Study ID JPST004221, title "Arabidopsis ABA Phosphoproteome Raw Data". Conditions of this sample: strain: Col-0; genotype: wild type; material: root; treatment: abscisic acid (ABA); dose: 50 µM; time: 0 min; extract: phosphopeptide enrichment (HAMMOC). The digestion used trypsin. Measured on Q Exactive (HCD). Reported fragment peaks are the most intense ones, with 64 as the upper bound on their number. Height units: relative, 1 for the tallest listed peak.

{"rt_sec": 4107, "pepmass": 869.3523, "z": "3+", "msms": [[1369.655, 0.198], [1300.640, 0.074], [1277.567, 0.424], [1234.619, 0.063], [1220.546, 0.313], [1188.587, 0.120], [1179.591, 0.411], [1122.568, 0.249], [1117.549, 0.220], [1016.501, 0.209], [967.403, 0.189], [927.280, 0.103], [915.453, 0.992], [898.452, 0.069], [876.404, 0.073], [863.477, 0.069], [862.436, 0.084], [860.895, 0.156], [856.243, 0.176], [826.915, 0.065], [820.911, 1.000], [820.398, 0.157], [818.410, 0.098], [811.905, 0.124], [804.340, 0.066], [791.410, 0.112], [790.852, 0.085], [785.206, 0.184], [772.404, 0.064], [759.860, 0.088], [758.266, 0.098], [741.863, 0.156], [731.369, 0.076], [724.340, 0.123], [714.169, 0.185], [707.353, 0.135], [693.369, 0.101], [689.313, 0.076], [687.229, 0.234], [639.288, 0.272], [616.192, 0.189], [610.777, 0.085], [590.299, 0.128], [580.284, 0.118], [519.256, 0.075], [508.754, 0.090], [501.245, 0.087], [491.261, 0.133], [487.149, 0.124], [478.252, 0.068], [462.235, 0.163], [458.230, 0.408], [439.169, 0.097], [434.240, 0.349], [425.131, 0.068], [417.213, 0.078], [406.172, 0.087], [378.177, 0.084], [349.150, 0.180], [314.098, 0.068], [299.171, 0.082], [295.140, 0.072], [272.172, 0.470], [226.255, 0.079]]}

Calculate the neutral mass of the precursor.
The m/z less the proton mass (1.00728), all multiplied by 3, is 2605.035 Da.

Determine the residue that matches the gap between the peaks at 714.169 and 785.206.
Peak-to-peak difference 71.037; matches alanine (A), residue mass 71.037.

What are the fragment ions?
458.230	y11++
487.149	b4-H3PO4
508.754	y12++
616.192	b5-H3PO4
687.229	b6-H3PO4
707.353	y16++
714.169	b5
731.369	y9
741.863	y17-H3PO4++
758.266	b7-H3PO4
785.206	b6
790.852	y17++
826.915	y19-H3PO4++
856.243	b7
862.436	y20-H3PO4++
915.453	y11
927.280	b8
1016.501	y12
1117.549	y13
1188.587	y14

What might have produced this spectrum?
* (ac)-MES(ph)DEAAAVS(ph)PQATTPSGGTGASGPK 0.99

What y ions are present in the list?
y9, y11, y12, y13, y14, y16 and y17.